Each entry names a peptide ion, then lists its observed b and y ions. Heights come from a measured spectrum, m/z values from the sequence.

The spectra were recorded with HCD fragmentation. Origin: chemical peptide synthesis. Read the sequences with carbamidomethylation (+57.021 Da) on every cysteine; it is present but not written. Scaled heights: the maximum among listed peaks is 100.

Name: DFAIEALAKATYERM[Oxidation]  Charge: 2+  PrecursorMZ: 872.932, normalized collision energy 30
166.053|7 [y1]
263.103|61 [b2]
322.154|9 [y2]
334.140|100 [b3]
447.224|20 [b4]
451.197|6 [y3]
576.266|20 [b5]
585.303|10 [y10²⁺]
614.260|4 [y4]
647.304|37 [b6]
649.824|14 [y11²⁺]
706.366|13 [y12²⁺]
715.308|20 [y5]
741.885|9 [y13²⁺]
760.388|11 [b7]
786.345|36 [y6]
790.409|8 [b14²⁺]
815.419|7 [y14²⁺]
831.425|9 [b8]
914.440|34 [y7]
985.477|43 [y8]
1030.557|4 [b10]
1098.561|23 [y9]
1169.598|21 [y10]
1298.641|27 [y11]

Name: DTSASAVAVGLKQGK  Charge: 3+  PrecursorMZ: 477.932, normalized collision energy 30
147.113|15 [y1]
204.134|11 [y2]
217.082|44 [b2]
304.114|3 [b3]
315.700|8 [y6²⁺]
332.193|19 [y3]
365.235|14 [y7²⁺]
400.753|23 [y8²⁺]
450.287|29 [y9²⁺]
460.288|16 [y4]
485.806|22 [y10²⁺]
529.322|68 [y11²⁺]
564.840|33 [y12²⁺]
573.372|11 [y5]
608.356|68 [y13²⁺]
630.393|100 [y6]
729.462|50 [y7]
800.499|88 [y8]
899.567|24 [y9]
970.604|8 [y10]
1057.636|7 [y11]

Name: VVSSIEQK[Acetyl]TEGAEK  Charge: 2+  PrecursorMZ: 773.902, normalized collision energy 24
147.113|8 [y1]
199.144|42 [b2]
276.155|13 [y2]
286.176|15 [b3]
347.193|8 [y3]
373.208|10 [b4]
404.214|21 [y4]
466.738|2 [y8²⁺]
486.292|11 [b5]
531.259|5 [y9²⁺]
533.257|15 [y5]
587.801|11 [y10²⁺]
615.335|9 [b6]
631.317|9 [y11²⁺]
634.304|36 [y6]
674.833|71 [y12²⁺]
724.367|12 [y13²⁺]
743.393|6 [b7]
804.410|33 [y7]
913.499|10 [b8]
932.468|41 [y8]
1014.547|4 [b9]
1061.511|100 [y9]
1143.589|3 [b10]
1174.595|22 [y10]
1200.611|3 [b11]
1261.627|23 [y11]
1271.648|5 [b12]
1348.659|80 [y12]
1400.690|4 [b13]
1447.728|2 [y13]

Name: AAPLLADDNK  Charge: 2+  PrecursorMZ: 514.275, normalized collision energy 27
143.081|4 [b2]
240.134|3 [b3]
261.156|8 [y2]
353.218|2 [b4]
376.183|2 [y3]
443.237|100 [y8²⁺]
466.302|2 [b5]
478.756|2 [y9²⁺]
491.210|3 [y4]
562.247|10 [y5]
675.331|17 [y6]
788.415|5 [y7]
885.468|6 [y8]

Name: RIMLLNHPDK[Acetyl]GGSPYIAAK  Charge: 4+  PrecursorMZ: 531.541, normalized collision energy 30
147.113|42 [y1]
201.120|26 [b3²⁺]
218.150|17 [y2]
289.187|34 [y3]
331.697|70 [y6²⁺]
375.213|12 [y7²⁺]
401.233|6 [b3]
402.271|46 [y4]
420.901|4 [b10³⁺]
439.755|6 [b7²⁺]
439.908|17 [b11³⁺]
487.926|18 [b13³⁺]
517.287|4 [y10²⁺]
545.795|27 [b9²⁺]
565.334|36 [y5]
623.327|25 [y12²⁺]
627.401|6 [b5]
630.848|43 [b10²⁺]
659.358|67 [b11²⁺]
662.387|100 [y6]
687.869|63 [b12²⁺]
731.385|42 [b13²⁺]
741.444|21 [b6]
749.419|6 [y7]
861.443|22 [b15²⁺]
878.503|32 [b7]
1090.583|4 [b9]

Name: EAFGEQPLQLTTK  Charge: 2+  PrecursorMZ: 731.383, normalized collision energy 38
147.113|19 [y1]
201.087|55 [b2]
248.160|26 [y2]
348.155|5 [b3]
349.208|47 [y3]
400.747|6 [y7²⁺]
405.177|5 [b4]
462.292|45 [y4]
534.219|3 [b5]
590.351|25 [y5]
703.435|14 [y6]
800.488|100 [y7]
928.546|4 [y8]
1057.589|3 [y9]
1114.610|14 [y10]
1261.679|2 [y11]

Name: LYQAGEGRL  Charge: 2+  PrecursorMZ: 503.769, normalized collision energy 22
132.102|1 [y1]
266.148|1 [y5²⁺]
277.155|46 [b2]
288.203|1 [y2]
345.224|13 [y3]
365.696|56 [y7²⁺]
405.213|37 [b3]
438.222|10 [b8²⁺]
447.227|21 [y8²⁺]
474.267|7 [y4]
476.250|17 [b4]
531.289|52 [y5]
533.272|2 [b5]
602.326|75 [y6]
662.314|3 [b6]
730.384|100 [y7]
893.448|10 [y8]

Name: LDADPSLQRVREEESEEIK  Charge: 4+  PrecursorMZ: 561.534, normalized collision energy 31
147.113|10 [y1]
229.118|16 [b2]
260.197|14 [y2]
300.155|2 [b3]
389.239|1 [y3]
415.182|1 [b4]
605.314|3 [y5]
610.318|100 [y15³⁺]
648.660|7 [y16³⁺]
672.340|49 [y17³⁺]
710.682|67 [y18³⁺]
914.974|1 [y15²⁺]
992.466|4 [b17²⁺]